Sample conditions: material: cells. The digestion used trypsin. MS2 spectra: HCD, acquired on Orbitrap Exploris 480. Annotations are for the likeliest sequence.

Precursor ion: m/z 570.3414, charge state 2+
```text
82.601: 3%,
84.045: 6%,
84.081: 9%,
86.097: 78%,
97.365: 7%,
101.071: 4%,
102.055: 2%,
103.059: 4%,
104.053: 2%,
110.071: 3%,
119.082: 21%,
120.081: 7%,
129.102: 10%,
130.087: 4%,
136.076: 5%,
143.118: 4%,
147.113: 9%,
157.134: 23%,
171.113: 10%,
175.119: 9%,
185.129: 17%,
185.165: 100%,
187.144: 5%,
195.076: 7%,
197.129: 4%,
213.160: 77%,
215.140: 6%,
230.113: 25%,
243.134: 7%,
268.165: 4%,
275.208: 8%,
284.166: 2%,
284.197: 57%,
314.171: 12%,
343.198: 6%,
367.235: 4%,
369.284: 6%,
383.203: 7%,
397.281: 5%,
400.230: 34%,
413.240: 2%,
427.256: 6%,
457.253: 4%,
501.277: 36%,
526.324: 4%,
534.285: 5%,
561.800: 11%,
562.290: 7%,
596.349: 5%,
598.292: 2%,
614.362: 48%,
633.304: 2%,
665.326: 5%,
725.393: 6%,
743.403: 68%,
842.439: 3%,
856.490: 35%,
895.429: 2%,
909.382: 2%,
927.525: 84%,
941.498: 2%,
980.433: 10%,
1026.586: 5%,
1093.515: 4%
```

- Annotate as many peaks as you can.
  [(175.119, "y1 +R"), (400.230, "y4 +PAG"), (501.277, "y5 +T"), (614.362, "y6 +L"), (743.403, "y7 +E"), (856.490, "y8 +L"), (927.525, "y9 +A"), (1026.586, "y10 +V"), (213.160, "b2 +LV"), (284.197, "b3 +A"), (397.281, "b4 +L"), (526.324, "b5 +E"), (383.203, "y4-NH3"), (596.349, "y6-H2O"), (725.393, "y7-H2O"), (185.165, "a2"), (369.284, "a4"), (143.118, "internal VA-CO"), (157.134, "internal AL-CO"), (171.113, "internal VA"), (185.129, "internal AL"), (187.144, "internal LT-CO"), (197.129, "internal LT-H2O"), (215.140, "internal LT"), (243.134, "internal LE"), (314.171, "internal ALE"), (413.240, "internal VALE"), (427.256, "internal ALEL"), (84.045, "E-H2O immonium"), (86.097, "L/I immonium"), (102.055, "E immonium")]

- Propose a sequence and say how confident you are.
  LVALELTPAGR
Match confidence: 99%

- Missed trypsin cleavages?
  It has none.

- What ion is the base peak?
  Peak at m/z 185.165, assigned a2: the first 2 residues (LV), charge 1+, minus CO.

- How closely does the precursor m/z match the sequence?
  The m/z calculates to 570.3428, so the error is -2.4 ppm.

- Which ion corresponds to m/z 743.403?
  m/z 743.403 = y7; the last 7 residues (ELTPAGR), charge 1+.